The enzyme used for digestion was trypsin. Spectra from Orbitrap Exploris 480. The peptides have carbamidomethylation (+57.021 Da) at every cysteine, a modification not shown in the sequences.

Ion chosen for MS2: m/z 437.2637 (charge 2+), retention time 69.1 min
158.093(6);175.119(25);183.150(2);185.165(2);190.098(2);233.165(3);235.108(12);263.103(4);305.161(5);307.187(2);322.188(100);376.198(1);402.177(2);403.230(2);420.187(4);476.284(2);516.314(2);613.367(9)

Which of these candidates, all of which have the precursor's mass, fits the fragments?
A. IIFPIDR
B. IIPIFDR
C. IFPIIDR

IFPIIDR (C). b and y ions that find a matching peak: 2 for A, 1 for B and 5 for C.

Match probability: 99%
Fragment assignments:
175.12  y1
403.23  y3
516.31  y4
613.37  y5
307.19  y5 2+
158.09  y1-NH3
233.17  a2